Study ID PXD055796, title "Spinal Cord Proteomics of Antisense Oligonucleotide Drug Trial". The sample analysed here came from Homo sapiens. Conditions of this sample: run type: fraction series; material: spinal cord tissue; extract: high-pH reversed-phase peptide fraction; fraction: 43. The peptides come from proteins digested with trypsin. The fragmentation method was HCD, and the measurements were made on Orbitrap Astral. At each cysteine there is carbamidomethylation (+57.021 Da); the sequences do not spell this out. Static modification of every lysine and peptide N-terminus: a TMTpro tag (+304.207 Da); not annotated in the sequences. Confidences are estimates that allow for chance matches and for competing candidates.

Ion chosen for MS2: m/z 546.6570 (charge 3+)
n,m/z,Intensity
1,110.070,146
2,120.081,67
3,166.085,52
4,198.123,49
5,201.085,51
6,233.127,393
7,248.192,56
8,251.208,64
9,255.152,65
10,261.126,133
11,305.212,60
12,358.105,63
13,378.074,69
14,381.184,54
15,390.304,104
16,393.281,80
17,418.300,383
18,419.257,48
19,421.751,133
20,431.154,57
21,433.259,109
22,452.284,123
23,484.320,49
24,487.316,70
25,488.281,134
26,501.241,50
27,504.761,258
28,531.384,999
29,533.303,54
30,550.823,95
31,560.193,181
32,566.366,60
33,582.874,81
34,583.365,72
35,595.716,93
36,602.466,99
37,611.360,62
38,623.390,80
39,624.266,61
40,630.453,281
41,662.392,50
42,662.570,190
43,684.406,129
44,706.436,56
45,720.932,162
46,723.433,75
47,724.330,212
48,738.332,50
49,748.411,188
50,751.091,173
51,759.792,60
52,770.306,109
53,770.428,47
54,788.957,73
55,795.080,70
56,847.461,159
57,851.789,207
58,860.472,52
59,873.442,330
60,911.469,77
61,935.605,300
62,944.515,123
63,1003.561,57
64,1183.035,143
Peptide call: LLVPYLM[+15.9949]EAIR, 98%
Elemental formula: C70[13C]7H129N15[15N]2O19S | Calculated mass: 1636.9547 Da | Precursor error: -3.4 ppm | Share of listed intensity explained: 31% | Protein match: Hydroxyacyl-coenzyme A dehydrogenase, mitochondrial (HADH, Q16836) | Observed mass: 1636.949 Da
Labelled peaks:
mz,ion
531.384,b2
418.300,b1
630.453,b3
504.761,y8++
748.411,y6
488.281,y4
684.406,y6-CH4SO
390.304,a1
911.469,y7